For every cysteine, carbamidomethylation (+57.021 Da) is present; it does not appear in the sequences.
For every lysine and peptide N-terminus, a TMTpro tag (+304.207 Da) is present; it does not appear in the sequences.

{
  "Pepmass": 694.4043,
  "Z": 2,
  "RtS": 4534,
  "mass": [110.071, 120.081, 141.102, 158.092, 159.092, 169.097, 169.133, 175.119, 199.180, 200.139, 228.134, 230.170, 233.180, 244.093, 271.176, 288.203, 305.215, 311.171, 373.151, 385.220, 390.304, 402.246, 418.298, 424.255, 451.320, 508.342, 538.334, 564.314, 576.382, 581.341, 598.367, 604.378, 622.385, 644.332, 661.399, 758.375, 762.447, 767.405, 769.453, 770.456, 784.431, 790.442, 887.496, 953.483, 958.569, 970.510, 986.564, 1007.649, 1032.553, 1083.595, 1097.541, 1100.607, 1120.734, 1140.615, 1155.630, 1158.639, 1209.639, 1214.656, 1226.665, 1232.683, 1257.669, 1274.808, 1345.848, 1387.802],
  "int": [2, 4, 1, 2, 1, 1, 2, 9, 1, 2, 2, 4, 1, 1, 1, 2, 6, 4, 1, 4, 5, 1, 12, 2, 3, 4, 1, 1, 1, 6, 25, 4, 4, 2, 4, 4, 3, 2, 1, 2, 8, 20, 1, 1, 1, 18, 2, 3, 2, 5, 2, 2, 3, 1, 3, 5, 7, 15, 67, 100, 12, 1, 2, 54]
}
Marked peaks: 175.119: y1 +R, 288.203: y2 +L, 402.246: y3 +N, 598.367: y5 +PV, 784.431: y7 +GE, 970.510: y8 +W, 418.298: b1 +L, 604.378: b2 +W, 661.399: b3 +G, 790.442: b4 +E, 887.496: b5 +P, 986.564: b6 +V, 1100.607: b7 +N, 158.092: y1-17, 271.176: y2-17, 385.220: y3-17, 581.341: y5-17, 767.405: y7-17, 953.483: y8-17, 390.304: a1, 576.382: a2, 762.447: a4, 958.569: a6, 1387.802: precursor, 311.171: internal PVN, 373.151: internal WGE, 424.255: internal PVNL, 159.092: immonium W, 305.215: whole tag
Assignment: LWGEPVNLR
Confidence: 99%
Competing matches: -
Modified residues: only the fixed ones
Error: -0.3 ppm
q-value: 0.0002
Precursor neutral mass: 1386.794 Da

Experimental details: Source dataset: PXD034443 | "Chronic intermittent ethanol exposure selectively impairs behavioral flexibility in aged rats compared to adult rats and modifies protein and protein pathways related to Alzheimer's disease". Sample species: Rattus norvegicus. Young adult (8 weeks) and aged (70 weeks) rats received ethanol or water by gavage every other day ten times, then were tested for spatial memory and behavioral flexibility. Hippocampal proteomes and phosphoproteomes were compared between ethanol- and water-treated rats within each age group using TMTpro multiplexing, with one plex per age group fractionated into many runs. Conditions of this sample: material: hippocampus; time: young adult (8 weeks old at start); tmt mix: ethanol gavage and water gavage rats; fraction: 11. Enzyme used for proteolysis: trypsin. The peptides were measured on Q Exactive HF.